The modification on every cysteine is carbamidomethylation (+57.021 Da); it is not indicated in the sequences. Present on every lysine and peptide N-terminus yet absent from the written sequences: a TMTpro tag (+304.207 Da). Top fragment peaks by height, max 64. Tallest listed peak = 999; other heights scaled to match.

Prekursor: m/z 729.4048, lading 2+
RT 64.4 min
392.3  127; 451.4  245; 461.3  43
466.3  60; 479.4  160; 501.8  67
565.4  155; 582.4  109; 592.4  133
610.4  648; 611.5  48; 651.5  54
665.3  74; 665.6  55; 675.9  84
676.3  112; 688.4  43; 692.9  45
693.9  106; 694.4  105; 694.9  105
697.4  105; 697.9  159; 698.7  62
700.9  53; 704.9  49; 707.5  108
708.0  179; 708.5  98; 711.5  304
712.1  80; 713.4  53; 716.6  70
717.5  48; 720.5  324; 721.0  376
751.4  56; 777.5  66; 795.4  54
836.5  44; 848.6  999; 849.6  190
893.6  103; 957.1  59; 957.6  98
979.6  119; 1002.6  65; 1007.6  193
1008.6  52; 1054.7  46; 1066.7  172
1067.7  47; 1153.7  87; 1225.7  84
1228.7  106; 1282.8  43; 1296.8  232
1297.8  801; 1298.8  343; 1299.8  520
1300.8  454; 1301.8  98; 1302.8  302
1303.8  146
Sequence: SSMPWNK, almost certain, 99%
PTMs: only the fixed ones; Precursor mass error: -3.0 ppm; Explained intensity: 39%; Bonds covered: 6 of 6; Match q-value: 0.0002; Organism: Homo sapiens
Assignments:
  392.3 b1
  451.4 y1 or a2
  461.3 b2-H2O
  479.4 b2
  565.4 y2
  582.4 a3
  592.4 b3-H2O
  610.4 b3
  611.5 b3 isotope
  707.5 b4
  720.5 prec-H2O(2+)
  751.4 y3
  848.6 y4
  849.6 y4 isotope
  893.6 b5
  979.6 y5
  1007.6 b6
  1008.6 b6 isotope
  1066.7 y6
  1067.7 y6 isotope

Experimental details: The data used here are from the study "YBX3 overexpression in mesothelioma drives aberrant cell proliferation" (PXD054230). Species sampled: Homo sapiens. The study examines changes in RNA-binding proteins in malignant pleural mesothelioma using orthogonal organic phase separation (OOPS). Interfaces (RNA-bound proteins) and inputs (total proteome) of three patient-derived mesothelioma cell lines and healthy primary control cells grown under standard conditions were TMT-multiplexed and analysed, with each deposited result covering all cell lines. Sample conditions: material: cultured cells; extract: OOPS interface (RNA-bound proteins); mixed conditions: mesothelioma patient-derived cell lines 7T, 8T, 13T and healthy primary control cells. Enzyme used for proteolysis: trypsin. Mass spectrometer: Orbitrap Fusion Lumos. Fragmentation method: CID. Fragment masses are of low resolution, good to about 0.5 m/z.